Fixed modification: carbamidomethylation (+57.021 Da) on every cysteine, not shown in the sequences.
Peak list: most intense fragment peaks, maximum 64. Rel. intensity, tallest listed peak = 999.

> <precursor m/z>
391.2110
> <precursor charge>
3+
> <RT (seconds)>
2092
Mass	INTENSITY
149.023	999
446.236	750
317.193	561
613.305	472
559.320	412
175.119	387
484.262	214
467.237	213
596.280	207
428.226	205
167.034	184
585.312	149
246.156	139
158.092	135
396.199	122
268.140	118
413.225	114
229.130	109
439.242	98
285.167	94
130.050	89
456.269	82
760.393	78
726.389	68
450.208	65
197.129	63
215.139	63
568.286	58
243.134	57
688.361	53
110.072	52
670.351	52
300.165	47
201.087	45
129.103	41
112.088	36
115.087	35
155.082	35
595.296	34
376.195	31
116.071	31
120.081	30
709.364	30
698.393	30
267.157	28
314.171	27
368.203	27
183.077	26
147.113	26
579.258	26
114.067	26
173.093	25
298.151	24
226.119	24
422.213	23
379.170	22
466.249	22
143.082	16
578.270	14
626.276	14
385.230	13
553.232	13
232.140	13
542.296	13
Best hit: QRQAELEAAR (confidence 99%)
PTMs: none
Chemical formula: C47H82N18O17
Bonds covered: 8 of 9
Organism: Homo sapiens
Order not fixed by the main ion series: Q1-R2
Annotated peaks: 175.119 (y_1), 246.156 (y_2), 317.193 (y_3), 446.236 (y_4), 559.320 (y_5), 688.361 (y_6), 285.167 (b_2), 413.225 (b_3), 484.262 (b_4), 613.305 (b_5), 726.389 (b_6), 158.092 (y_1-17), 229.130 (y_2-17), 300.165 (y_3-17), 428.226 (y_4-18), 542.296 (y_5-17), 670.351 (y_6-18), 267.157 (b_2-18), 268.140 (b_2-17), 396.199 (b_3-17), 466.249 (b_4-18), 467.237 (b_4-17), 595.296 (b_5-18), 596.280 (b_5-17), 298.151 (b_5-18^2), 709.364 (b_6-17), 385.230 (a_3), 456.269 (a_4), 585.312 (a_5), 698.393 (a_6), 115.087 (internal AA-28), 143.082 (internal AA), 173.093 (internal AE-28), 183.077 (internal AE-18), 201.087 (internal AE), 215.139 (internal EL-28), 243.134 (internal EL), 314.171 (internal AEL), 112.088 (immonium R-17)

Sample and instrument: Species of origin: Homo sapiens. Experimental condition: strain: HEK293T; material: cells; method: Q Exactive, data-dependent MS/MS. Proteolysis: trypsin. The fragmentation method was HCD.